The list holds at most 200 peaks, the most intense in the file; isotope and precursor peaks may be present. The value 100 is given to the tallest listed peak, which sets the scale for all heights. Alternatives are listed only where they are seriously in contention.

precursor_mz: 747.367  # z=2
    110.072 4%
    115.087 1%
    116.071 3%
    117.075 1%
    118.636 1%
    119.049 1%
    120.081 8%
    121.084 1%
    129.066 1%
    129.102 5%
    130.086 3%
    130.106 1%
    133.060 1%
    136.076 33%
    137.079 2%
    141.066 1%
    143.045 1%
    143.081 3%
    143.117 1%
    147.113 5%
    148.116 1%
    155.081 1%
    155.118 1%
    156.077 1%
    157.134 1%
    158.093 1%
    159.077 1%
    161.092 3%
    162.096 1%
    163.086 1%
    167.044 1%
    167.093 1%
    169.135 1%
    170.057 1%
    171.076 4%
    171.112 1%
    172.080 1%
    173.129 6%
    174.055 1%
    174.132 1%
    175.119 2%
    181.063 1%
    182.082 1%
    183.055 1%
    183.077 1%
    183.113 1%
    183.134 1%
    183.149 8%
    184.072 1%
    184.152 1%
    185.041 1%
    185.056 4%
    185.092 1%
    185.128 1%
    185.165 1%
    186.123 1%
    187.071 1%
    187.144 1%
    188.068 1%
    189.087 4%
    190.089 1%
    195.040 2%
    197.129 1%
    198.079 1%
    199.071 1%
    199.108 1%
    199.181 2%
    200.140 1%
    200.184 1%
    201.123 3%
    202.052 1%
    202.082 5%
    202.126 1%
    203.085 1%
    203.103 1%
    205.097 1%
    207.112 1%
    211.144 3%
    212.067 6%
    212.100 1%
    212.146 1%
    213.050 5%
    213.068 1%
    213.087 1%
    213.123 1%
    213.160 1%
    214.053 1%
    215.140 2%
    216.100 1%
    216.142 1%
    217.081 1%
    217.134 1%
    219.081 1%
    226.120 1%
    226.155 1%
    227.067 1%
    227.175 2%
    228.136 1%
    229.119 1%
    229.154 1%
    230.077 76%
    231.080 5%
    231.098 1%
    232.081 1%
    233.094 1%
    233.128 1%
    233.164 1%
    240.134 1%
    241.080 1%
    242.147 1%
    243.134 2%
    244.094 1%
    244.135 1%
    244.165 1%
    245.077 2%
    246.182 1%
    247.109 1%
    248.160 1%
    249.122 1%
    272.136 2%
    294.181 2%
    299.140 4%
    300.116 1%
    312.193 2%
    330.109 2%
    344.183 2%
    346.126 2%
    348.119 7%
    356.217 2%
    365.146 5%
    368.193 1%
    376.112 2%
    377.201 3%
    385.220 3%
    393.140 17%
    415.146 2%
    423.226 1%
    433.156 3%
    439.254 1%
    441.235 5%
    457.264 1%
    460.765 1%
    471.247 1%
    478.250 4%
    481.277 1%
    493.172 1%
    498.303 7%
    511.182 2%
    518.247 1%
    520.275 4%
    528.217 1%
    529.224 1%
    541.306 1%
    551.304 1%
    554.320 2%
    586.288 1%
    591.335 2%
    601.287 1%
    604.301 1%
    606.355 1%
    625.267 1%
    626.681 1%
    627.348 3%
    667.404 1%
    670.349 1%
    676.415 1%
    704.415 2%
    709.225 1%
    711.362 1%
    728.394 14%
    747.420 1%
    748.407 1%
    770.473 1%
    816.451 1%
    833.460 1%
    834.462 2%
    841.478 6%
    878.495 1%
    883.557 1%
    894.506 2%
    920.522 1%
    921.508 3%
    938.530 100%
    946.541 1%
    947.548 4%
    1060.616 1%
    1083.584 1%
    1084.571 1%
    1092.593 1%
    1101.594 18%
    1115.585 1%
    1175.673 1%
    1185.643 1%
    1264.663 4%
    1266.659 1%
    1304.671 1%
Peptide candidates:
#1 DNYYPITEILD(-18.01)R	0.90
Modifications: dehydration on D11
Calculated mass: 1492.7198 Da
Explained intensity: 71%
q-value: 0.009
Ion assignments:
938.530 → y8
230.077 → b2
136.076 → Imm-Y
1101.594 → y9
393.140 → b3
728.394 → y6
183.149 → internal-PI-CO
498.303 → y4
212.067 → b2-H2O
841.478 → y7
365.146 → a3
213.050 → b2-NH3
231.080 → b2 M+1
202.082 → a2
441.235 → internal-PITE
1264.663 → y10
385.220 → y3
211.144 → internal-PI
627.348 → y5
921.508 → y8-NH3
137.079 → Imm-Y M+1
243.134 → internal-EI
272.136 → y2
294.181 → internal-PIT-H2O
356.217 → internal-EIL
554.320 → internal-PITEI
312.193 → internal-PIT
215.140 → internal-IT
376.112 → b3-NH3
227.175 → internal-IL
344.183 → internal-ITE
175.119 → y1
199.181 → internal-IL-CO
368.193 → y3-NH3
231.098 → internal-TE
213.087 → internal-TE-H2O
460.765 → y8-H2O(2+)
197.129 → internal-IT-H2O
920.522 → y8-H2O
187.144 → internal-IT-CO
711.362 → y6-NH3
184.152 → internal-PI-CO M+1
244.135 → internal-EI M+1
481.277 → y4-NH3
1084.571 → y9-NH3
232.081 → b2 M+2
1083.584 → y9-H2O
203.085 → a2 M+1
457.264 → internal-ITEI
551.304 → y9(2+)
203.103 → internal-TE-CO
667.404 → internal-PITEIL
200.184 → internal-IL-CO M+1
158.093 → y1-NH3
216.142 → internal-IT M+1
212.146 → internal-PI M+1

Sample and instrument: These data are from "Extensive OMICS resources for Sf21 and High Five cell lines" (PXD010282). The study's record names Spodoptera frugiperda and Trichoplusia ni. Sample conditions: strain: Sf21; material: cells; extract: tryptic peptides, high pH reversed-phase prefractionated; method: MaxQuant Andromeda peak list, HCD FTMS. Proteins were digested with trypsin. Peaks come from MaxQuant's processed lists, in which most multiply charged fragments are given as 1+.